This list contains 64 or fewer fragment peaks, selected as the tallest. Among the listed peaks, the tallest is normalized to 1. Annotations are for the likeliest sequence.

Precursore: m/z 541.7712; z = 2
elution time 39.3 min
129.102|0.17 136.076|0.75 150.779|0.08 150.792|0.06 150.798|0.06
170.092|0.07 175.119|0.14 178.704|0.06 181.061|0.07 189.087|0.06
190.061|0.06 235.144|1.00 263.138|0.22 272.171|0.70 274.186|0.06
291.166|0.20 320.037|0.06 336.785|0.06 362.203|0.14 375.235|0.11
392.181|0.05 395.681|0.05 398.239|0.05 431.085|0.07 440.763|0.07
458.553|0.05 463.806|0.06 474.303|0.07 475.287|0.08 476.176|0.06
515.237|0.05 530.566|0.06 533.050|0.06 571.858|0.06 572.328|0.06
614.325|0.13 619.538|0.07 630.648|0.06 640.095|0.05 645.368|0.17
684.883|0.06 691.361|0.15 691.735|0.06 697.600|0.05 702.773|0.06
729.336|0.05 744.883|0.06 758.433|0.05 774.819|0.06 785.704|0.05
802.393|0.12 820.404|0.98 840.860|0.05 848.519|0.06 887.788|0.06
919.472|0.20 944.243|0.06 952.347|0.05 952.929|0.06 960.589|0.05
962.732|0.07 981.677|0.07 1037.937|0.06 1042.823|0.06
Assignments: 129.102 -> y1-H2O | 136.076 -> imm. Y | 235.144 -> a2 | 263.138 -> b2 | 291.166 -> y3 | 362.203 -> y4 | 392.181 -> b3 | 475.287 -> y5 | 691.361 -> y7 | 802.393 -> y8-H2O | 820.404 -> y8 | 919.472 -> y9
Interpretation: YVEDTLASGK - confident, 99%
Modified residues: none
Elemental formula: C47H75N11O18
Precursor error: -1.2 ppm
Source protein: Citrate synthase (CHLRE_12g514750v5, A8JHC9)
Protein positions: 334-343
Measured neutral mass: 1081.528 Da

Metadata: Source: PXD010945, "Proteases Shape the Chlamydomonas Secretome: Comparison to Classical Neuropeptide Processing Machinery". The sample analysed here came from Chlamydomonas reinhardtii. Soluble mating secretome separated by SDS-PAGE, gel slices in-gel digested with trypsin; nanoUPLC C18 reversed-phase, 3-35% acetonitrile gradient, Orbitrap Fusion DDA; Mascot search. Experimental condition: material: soluble secretome of mating gametes; extract: SDS-PAGE gel slice, tryptic digest. The proteins underwent trypsin digestion. Spectrometer: Orbitrap Fusion.